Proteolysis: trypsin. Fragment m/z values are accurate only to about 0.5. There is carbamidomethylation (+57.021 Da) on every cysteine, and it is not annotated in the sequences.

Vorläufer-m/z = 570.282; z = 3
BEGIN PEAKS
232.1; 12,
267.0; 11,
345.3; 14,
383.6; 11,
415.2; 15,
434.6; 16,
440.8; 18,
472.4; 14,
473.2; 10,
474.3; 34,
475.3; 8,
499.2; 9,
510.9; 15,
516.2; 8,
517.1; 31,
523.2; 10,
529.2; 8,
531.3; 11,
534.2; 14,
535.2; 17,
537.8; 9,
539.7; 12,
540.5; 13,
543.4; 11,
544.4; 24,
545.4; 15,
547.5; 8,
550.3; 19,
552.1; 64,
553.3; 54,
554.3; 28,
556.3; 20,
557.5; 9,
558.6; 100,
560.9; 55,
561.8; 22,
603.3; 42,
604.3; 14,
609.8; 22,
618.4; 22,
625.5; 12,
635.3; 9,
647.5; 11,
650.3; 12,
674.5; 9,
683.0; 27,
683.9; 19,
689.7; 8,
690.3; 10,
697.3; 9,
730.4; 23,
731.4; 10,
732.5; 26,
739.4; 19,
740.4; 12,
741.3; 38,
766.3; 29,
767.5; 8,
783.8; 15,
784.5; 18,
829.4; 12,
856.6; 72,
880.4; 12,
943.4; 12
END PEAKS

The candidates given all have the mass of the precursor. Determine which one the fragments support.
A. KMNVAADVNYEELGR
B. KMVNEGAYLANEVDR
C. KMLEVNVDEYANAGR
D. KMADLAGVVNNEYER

Answer A: KMNVAADVNYEELGR.

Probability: 99%
Matched peaks:
| m/z | ion |
|---|---|
| 232.1 | y_2 |
| 345.3 | y_3 |
| 415.2 | b_8(2+) |
| 440.8 | y_7(2+) |
| 472.4 | b_9(2+) |
| 474.3 | y_4 |
| 475.3 | y_4 iso1 |
| 603.3 | y_5 |
| 604.3 | y_5 iso1 |
| 618.4 | b_11(2+) |
| 683.0 | b_12(2+) |
| 730.4 | b_7 |
| 731.4 | b_7 iso1 |
| 739.4 | b_13(2+) |
| 766.3 | y_6 |
| 767.5 | y_6 iso1 |
| 829.4 | b_8 |
| 880.4 | y_7 |
| 943.4 | b_9 |